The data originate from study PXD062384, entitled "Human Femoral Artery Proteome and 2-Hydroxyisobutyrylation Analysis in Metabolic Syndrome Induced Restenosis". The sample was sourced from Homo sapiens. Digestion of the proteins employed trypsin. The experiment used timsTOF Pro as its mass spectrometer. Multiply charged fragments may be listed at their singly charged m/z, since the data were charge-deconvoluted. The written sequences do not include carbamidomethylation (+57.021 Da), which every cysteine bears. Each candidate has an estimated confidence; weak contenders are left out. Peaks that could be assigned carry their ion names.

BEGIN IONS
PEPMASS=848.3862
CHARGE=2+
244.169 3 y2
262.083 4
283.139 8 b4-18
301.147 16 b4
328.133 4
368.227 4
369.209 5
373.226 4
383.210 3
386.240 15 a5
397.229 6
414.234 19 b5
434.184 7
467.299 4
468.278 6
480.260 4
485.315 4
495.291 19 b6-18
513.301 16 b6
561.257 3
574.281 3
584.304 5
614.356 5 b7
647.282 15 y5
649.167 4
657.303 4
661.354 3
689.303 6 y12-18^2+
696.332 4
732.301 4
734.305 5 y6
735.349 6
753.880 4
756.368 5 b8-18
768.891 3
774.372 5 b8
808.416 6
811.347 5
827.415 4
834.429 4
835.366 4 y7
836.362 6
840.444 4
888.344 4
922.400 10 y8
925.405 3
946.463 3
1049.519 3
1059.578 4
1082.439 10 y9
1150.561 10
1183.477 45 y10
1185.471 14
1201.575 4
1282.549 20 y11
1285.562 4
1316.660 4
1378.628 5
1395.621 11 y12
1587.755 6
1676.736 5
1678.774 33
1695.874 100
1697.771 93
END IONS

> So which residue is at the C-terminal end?
Lysine, symbol K.

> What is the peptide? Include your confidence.
GGSVLVTCSTSCDQPK (near certain)

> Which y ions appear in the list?
y2, y5, y6, y7, y8, y9, y10, y11 and y12.

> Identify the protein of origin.
Intercellular adhesion molecule 1 (ICAM1, P05362), residues 41 to 56.